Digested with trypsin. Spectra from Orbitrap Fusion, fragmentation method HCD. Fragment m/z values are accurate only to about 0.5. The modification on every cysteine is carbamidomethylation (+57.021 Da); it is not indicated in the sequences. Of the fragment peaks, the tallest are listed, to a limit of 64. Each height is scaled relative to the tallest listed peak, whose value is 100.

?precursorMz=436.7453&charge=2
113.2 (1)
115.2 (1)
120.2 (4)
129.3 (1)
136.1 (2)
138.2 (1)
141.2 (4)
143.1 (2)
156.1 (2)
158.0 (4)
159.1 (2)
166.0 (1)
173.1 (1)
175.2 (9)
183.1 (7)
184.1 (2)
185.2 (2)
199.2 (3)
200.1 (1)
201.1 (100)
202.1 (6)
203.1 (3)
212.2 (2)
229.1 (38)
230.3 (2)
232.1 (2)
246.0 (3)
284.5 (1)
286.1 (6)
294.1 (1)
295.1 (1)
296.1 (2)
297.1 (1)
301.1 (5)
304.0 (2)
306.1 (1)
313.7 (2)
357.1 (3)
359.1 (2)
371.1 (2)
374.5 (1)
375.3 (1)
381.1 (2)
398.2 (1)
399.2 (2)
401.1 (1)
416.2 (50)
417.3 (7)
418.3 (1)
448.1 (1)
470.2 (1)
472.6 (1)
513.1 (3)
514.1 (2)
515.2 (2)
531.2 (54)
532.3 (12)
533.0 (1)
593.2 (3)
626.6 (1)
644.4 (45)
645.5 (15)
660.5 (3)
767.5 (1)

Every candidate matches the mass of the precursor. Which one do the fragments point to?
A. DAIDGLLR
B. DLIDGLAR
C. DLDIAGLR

Answer B: DLIDGLAR.

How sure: confident, 99%
Peaks accounted for:
y1-NH3 158.0
y1 175.2
a2 201.1
b2 229.1
y2 246.0
y4-NH3 399.2
y4 416.2
y4 13C 417.3
y5 531.2
y5 13C 532.3
y6 644.4
y6 13C 645.5